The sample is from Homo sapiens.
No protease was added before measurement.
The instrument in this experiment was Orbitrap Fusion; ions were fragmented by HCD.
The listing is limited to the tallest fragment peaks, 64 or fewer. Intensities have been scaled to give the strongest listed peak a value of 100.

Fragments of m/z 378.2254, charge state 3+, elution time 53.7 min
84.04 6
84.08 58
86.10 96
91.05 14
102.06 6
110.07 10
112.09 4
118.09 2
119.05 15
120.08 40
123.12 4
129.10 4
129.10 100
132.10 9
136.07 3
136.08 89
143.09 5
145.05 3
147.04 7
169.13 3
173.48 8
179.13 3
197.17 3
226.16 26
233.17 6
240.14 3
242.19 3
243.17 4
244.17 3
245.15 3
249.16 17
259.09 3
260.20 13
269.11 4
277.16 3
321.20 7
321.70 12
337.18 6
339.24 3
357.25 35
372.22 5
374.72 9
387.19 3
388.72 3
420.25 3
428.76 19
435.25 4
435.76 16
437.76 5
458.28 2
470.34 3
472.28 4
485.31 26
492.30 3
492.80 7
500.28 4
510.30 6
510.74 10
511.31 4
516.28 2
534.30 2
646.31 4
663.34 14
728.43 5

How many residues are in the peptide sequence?
Residues: 9.

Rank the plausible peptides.
YIKEELPKL
Confidence in the match: near certain

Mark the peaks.
132.10 (y1) | 260.20 (y2) | 357.25 (y3) | 179.13 (y3^2) | 470.34 (y4) | 728.43 (y6) | 428.76 (y7^2) | 485.31 (y8^2) | 277.16 (b2) | 534.30 (b4) | 663.34 (b5) | 388.72 (b6^2) | 242.19 (y2-H2O) | 243.17 (y2-NH3) | 339.24 (y3-H2O) | 420.25 (y7-NH3^2) | 516.28 (b4-H2O) | 646.31 (b5-NH3) | 249.16 (a2) | 372.22 (parent-H2O^3) | 226.16 (internal-PK) | 259.09 (internal-EE) | 387.19 (internal-KEE) | 500.28 (internal-IKEE) | 84.04 (imm E-H2O) | 84.08 (imm K-NH3) | 86.10 (imm L/I) | 102.06 (imm E) | 136.08 (imm Y)

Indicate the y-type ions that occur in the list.
y1, y2, y3, y4, y6, y7 and y8.